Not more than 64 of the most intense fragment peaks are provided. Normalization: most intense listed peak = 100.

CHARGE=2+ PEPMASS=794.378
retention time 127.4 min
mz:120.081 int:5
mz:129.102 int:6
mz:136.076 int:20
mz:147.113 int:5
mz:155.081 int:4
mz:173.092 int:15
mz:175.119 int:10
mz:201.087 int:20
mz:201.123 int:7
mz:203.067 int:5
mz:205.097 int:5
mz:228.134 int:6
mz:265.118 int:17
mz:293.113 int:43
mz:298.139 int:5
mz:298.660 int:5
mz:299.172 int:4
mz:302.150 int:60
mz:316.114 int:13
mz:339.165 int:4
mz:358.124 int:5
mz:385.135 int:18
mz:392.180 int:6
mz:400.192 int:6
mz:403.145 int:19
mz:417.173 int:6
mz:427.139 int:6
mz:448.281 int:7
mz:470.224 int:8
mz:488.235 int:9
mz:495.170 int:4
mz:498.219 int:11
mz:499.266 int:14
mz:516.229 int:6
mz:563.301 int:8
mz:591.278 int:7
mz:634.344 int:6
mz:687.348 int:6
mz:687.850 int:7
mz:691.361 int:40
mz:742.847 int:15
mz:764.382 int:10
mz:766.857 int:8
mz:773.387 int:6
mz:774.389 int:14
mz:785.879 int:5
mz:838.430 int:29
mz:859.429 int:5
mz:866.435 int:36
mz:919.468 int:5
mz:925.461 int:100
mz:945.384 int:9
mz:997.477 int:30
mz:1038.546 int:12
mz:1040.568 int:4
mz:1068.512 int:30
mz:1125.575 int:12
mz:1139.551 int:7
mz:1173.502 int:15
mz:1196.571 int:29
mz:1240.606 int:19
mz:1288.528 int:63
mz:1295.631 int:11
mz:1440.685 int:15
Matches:
* YEVGAAMAPYSSVSR | 0.99
PTMs: none
Intensity explained: 27%
Bond coverage: 7 of 14
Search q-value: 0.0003
Measured neutral mass: 1586.741 Da
Labelled peaks:
ion	m/z
immonium Y	136.076
y1	175.119
int. VGA	228.134
a2	265.118
b2	293.113
int. VGAA	299.172
b3	392.180
b6	591.278
y8	866.435
y9	997.477
y10	1068.512
y11	1139.551
y12	1196.571
y13	1295.631
Apparently also in the isolation window: SRPTASDDDLDDPW (2+, m/z 795.34): y1 205.097, y2 302.150, y3 417.173, b9 945.384, b11 1173.502, b12 1288.528

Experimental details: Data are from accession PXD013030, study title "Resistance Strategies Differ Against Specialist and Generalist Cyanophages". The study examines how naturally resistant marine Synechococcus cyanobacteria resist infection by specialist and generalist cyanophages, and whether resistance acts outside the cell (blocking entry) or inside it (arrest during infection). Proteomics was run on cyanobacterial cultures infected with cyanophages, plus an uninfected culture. Conditions of this sample: organism: Synechococcus; treatment: uninfected. Proteins were digested with trypsin. Acquired on Q Exactive with HCD.